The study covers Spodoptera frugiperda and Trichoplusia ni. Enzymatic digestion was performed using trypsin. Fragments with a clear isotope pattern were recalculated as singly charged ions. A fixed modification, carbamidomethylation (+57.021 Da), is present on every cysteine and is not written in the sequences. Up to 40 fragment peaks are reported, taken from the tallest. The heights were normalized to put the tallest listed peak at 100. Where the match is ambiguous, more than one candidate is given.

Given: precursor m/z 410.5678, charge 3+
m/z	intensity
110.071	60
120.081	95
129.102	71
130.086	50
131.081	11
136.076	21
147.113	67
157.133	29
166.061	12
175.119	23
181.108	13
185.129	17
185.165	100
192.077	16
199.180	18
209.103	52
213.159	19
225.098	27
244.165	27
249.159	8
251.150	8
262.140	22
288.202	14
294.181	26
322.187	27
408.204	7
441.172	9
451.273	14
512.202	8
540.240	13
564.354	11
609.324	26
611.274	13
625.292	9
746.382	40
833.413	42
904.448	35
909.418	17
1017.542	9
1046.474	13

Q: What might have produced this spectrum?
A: VILASHSEVFK
Match confidence: secure
Other candidates: -

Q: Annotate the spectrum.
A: 185.165 -> a2 | 120.081 -> imm. F | 129.102 -> y1-H2O | 147.113 -> y1 | 110.071 -> imm. H | 130.086 -> y1-NH3 | 833.413 -> y7 | 746.382 -> y6 | 904.448 -> y8 | 157.133 -> int LA-CO | 225.098 -> int SH | 609.324 -> y5 | 294.181 -> y2 | 213.159 -> b2 | 185.129 -> int LA | 441.172 -> int SHSE | 1017.542 -> y9 | 408.204 -> y7-H2O++

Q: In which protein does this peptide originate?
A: SFRICE_004378 (LOC118263119, A0A2H1WPJ0, Spodoptera frugiperda), residues 207 to 217.